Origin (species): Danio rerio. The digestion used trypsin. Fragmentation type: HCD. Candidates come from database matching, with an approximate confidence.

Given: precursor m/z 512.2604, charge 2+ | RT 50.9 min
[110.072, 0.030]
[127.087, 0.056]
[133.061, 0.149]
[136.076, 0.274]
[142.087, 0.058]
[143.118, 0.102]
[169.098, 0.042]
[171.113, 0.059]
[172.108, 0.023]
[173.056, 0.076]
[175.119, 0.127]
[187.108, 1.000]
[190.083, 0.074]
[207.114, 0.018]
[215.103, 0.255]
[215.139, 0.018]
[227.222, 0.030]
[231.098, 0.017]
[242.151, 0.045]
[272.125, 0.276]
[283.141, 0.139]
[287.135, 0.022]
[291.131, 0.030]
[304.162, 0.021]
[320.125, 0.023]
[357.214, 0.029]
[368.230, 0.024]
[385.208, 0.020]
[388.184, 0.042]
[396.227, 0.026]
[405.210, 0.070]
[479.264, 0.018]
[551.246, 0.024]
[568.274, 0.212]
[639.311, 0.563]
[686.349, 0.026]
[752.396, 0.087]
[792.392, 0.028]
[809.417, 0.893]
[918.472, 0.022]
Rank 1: DVGLAYTER
Posterior probability: 0.99
Calculated monoisotopic mass: 1022.5033 Da | Mass error: +2.9 ppm | Share of listed intensity explained: 83% | Backbone bonds with an ion: 7 of 8 | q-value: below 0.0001 | Observed mass: 1022.506 Da | Order taken from the database: D1-V2
Labelled peaks:
[110.072, 0.030] <unknown>
[127.087, 0.056] <unknown>
[133.061, 0.149] <unknown>
[136.076, 0.274] <imm. Y>
[142.087, 0.058] <unknown>
[143.118, 0.102] <int GL-CO>
[169.098, 0.042] <unknown>
[171.113, 0.059] <int GL>
[172.108, 0.023] <unknown>
[173.056, 0.076] <unknown>
[175.119, 0.127] <y1>
[187.108, 1.000] <a2>
[190.083, 0.074] <unknown>
[207.114, 0.018] <unknown>
[215.103, 0.255] <b2>
[215.139, 0.018] <unknown>
[227.222, 0.030] <unknown>
[231.098, 0.017] <int TE>
[242.151, 0.045] <int GLA>
[272.125, 0.276] <b3>
[283.141, 0.139] <unknown>
[287.135, 0.022] <y2-NH3>
[291.131, 0.030] <unknown>
[304.162, 0.021] <y2>
[320.125, 0.023] <unknown>
[357.214, 0.029] <a4>
[368.230, 0.024] <unknown>
[385.208, 0.020] <b4>
[388.184, 0.042] <y3-NH3>
[396.227, 0.026] <unknown>
[405.210, 0.070] <y3>
[479.264, 0.018] <unknown>
[551.246, 0.024] <y4-NH3>
[568.274, 0.212] <y4>
[639.311, 0.563] <y5>
[686.349, 0.026] <unknown>
[752.396, 0.087] <y6>
[792.392, 0.028] <y7-NH3>
[809.417, 0.893] <y7>
[918.472, 0.022] <unknown>